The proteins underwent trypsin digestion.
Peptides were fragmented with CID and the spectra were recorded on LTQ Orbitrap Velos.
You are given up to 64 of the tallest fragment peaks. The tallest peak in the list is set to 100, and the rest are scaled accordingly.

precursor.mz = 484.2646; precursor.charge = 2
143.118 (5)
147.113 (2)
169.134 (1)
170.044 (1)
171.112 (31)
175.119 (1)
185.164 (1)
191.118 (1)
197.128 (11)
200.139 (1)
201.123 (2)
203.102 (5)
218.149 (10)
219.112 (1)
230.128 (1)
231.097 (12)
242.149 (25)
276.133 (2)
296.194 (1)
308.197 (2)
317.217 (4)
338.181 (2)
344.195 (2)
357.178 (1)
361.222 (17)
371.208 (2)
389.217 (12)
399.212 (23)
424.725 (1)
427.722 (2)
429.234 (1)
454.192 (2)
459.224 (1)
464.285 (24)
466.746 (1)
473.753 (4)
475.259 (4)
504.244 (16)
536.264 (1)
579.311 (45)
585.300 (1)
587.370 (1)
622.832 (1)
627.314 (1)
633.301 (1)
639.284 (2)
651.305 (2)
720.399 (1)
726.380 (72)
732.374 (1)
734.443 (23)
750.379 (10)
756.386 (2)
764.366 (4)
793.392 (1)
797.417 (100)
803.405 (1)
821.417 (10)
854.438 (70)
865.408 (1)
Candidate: LGAFDFVAK
How sure: 99%
Other candidates: -
Calculated monoisotopic mass: 966.5175 Da; Matched intensity: 84%; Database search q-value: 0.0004
Peaks accounted for:
| m/z | ion |
|---|---|
| 147.113 | y1+ |
| 218.149 | y2+ |
| 317.217 | y3+ |
| 464.285 | y4+ |
| 579.311 | y5+ |
| 726.380 | y6+ |
| 797.417 | y7+ |
| 399.212 | y7++ |
| 854.438 | y8+ |
| 427.722 | y8++ |
| 171.112 | b2+ |
| 242.149 | b3+ |
| 389.217 | b4+ |
| 504.244 | b5+ |
| 750.379 | b7+ |
| 821.417 | b8+ |
| 200.139 | y2-H2O+ |
| 201.123 | y2-NH3+ |
| 371.208 | b4-H2O+ |
| 633.301 | b6-H2O+ |
| 732.374 | b7-H2O+ |
| 803.405 | b8-H2O+ |
| 143.118 | a2+ |
| 361.222 | a4+ |
| 475.259 | precursor-H2O++ |
| 191.118 | int(AF-CO) |
| 219.112 | int(AF) |
| 276.133 | int(GAF) |